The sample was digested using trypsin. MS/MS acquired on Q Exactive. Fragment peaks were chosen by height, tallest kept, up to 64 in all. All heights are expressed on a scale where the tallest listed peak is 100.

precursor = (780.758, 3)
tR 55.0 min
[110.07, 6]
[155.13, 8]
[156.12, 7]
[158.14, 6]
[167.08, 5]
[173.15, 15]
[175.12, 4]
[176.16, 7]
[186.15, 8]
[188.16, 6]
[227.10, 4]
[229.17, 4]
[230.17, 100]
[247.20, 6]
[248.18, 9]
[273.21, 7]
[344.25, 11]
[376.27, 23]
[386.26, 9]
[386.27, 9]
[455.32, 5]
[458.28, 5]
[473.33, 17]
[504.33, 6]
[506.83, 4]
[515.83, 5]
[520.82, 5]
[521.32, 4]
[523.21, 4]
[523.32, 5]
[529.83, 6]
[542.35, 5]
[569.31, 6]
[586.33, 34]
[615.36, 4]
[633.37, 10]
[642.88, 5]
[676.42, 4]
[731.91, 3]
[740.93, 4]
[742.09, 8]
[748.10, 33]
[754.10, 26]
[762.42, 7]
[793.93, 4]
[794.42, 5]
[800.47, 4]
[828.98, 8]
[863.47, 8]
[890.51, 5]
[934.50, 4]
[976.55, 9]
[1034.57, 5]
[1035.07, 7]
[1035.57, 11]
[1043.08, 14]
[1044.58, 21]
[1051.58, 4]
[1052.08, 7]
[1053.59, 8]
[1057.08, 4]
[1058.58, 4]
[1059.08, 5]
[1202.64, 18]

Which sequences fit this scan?
  [+229.1629]-RMS[+79.9663]PK[+229.1629]PELTEEQK[+229.1629]: 99%

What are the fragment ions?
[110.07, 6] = n/a
[155.13, 8] = n/a
[156.12, 7] = n/a
[158.14, 6] = n/a
[167.08, 5] = n/a
[173.15, 15] = n/a
[175.12, 4] = n/a
[176.16, 7] = n/a
[186.15, 8] = n/a
[188.16, 6] = n/a
[227.10, 4] = n/a
[229.17, 4] = n/a
[230.17, 100] = cleaved tag
[247.20, 6] = n/a
[248.18, 9] = n/a
[273.21, 7] = n/a
[344.25, 11] = n/a
[376.27, 23] = y1
[386.26, 9] = n/a
[386.27, 9] = b1
[455.32, 5] = n/a
[458.28, 5] = n/a
[473.33, 17] = n/a
[504.33, 6] = y2
[506.83, 4] = n/a
[515.83, 5] = n/a
[520.82, 5] = b5-H3PO4++
[521.32, 4] = n/a
[523.21, 4] = n/a
[523.32, 5] = n/a
[529.83, 6] = n/a
[542.35, 5] = n/a
[569.31, 6] = n/a
[586.33, 34] = b3-H3PO4
[615.36, 4] = y3-H2O
[633.37, 10] = y3
[642.88, 5] = n/a
[676.42, 4] = n/a
[731.91, 3] = n/a
[740.93, 4] = n/a
[742.09, 8] = n/a
[748.10, 33] = p-H3PO4+++
[754.10, 26] = n/a
[762.42, 7] = y4
[793.93, 4] = n/a
[794.42, 5] = n/a
[800.47, 4] = n/a
[828.98, 8] = y10++
[863.47, 8] = y5
[890.51, 5] = n/a
[934.50, 4] = n/a
[976.55, 9] = y6
[1034.57, 5] = n/a
[1035.07, 7] = n/a
[1035.57, 11] = n/a
[1043.08, 14] = n/a
[1044.58, 21] = n/a
[1051.58, 4] = n/a
[1052.08, 7] = n/a
[1053.59, 8] = n/a
[1057.08, 4] = n/a
[1058.58, 4] = n/a
[1059.08, 5] = n/a
[1202.64, 18] = y8

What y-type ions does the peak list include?
y1, y2, y3, y4, y5, y6, y8 and y10.

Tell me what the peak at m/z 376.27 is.
The ion at m/z 376.27 is y1, corresponding to the last residue (K), charge 1+.

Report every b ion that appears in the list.
b1.

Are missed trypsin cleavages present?
Yes: after R1 (1 in all).